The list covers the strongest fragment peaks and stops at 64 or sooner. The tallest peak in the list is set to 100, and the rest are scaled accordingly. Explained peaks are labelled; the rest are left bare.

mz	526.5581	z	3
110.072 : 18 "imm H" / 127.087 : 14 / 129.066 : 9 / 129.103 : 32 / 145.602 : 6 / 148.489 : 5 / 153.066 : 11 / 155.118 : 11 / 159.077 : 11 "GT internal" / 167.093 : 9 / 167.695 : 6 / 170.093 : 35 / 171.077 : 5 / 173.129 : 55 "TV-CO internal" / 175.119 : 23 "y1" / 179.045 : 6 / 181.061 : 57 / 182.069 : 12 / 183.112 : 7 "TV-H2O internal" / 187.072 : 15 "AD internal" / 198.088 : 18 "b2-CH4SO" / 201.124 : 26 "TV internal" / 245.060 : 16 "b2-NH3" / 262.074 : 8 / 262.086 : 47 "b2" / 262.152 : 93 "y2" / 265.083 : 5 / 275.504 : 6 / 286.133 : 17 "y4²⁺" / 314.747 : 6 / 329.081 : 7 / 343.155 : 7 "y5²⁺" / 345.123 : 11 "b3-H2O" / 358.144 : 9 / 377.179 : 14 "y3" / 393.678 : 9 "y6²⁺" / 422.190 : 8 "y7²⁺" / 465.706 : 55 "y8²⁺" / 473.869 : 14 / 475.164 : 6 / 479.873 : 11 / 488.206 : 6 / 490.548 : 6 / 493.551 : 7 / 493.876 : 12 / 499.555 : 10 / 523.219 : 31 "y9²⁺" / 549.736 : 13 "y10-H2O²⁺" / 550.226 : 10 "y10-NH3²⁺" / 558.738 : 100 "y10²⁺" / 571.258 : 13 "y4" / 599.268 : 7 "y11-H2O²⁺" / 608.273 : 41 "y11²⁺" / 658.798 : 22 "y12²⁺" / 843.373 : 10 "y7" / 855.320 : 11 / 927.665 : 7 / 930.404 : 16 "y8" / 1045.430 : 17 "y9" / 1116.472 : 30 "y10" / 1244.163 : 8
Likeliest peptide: NM(ox)TVADSGTNH(cam)DSR [0.90]
Precursor error: -0.7 ppm
Bonds covered: 12 of 13
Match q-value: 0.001
Protein: Periplakin (PPL, O60437)
Residues: 1598-1611
Observed mass: 1576.652 Da
Order not fixed by the main ion series: N1-M2

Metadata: The sample derives from Homo sapiens. Conditions of this sample: material: skin; fraction: lower gel band. Proteins were digested with trypsin. Instrument: Orbitrap Eclipse (fragmentation by HCD).